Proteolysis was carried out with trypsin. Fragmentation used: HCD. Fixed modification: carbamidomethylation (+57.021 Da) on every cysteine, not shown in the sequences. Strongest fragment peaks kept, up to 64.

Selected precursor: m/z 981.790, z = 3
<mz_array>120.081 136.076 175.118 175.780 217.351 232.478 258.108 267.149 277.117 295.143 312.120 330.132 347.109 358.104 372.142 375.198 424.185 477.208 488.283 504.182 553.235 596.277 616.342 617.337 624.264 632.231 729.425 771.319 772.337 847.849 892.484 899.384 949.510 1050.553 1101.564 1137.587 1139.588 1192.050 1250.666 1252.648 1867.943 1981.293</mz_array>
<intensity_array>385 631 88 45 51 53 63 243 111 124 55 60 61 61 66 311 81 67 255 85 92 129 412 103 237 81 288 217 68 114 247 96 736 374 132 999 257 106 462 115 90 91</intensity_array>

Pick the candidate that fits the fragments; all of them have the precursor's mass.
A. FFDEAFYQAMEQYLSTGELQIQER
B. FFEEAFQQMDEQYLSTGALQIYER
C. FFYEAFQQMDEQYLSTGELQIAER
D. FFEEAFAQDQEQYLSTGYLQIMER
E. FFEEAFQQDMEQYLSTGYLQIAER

Best fit: E
b and y ion matches: 2 for A, 11 for B, 6 for C, 5 for D and 15 for E.

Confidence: 0.99
Labelled peaks:
immonium F 120.081
immonium Y 136.076
y1 175.118
int. EQ 258.108
a2 267.149
int. FE 277.117
b2 295.143
y3 375.198
b3 424.185
y4 488.283
b4 553.235
y5 616.342
b5 624.264
y6 729.425
y7 892.484
b7 899.384
y8 949.510
y9 1050.553
y10 1137.587
y11 1250.666